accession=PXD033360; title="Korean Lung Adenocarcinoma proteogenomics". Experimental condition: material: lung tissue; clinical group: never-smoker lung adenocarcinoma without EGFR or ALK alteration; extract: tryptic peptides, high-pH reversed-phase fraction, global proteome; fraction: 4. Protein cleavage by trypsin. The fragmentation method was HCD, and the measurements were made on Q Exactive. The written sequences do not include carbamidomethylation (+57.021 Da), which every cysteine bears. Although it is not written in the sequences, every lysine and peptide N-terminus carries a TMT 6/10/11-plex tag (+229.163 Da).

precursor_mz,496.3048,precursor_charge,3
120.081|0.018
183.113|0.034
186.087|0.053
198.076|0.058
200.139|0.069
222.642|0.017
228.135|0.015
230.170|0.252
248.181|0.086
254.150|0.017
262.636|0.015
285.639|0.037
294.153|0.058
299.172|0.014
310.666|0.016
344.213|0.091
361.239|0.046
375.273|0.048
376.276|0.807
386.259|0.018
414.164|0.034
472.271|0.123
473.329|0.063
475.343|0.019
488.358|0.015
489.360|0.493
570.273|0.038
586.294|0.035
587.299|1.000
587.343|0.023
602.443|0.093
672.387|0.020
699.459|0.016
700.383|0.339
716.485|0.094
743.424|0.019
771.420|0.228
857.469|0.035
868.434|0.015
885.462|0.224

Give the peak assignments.
internal-AN	186.09
internal-NL-CO	200.14
internal-NL	228.14
intact tag	230.17
internal-LAN	299.17
b1	344.21
y1	376.28
b2	472.27
y2	489.36
b3-NH3	570.27
b3	587.30
y3	602.44
a4	672.39
y4-NH3	699.46
b4	700.38
y4	716.49
a5	743.42
b5	771.42
a6	857.47
b6-NH3	868.43
b6	885.46

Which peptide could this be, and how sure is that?
NQDLANLIK
Assignment confidence: 0.99

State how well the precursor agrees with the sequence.
The m/z should be 496.3046 in theory, so the error is +0.3 ppm.

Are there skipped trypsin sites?
No, none.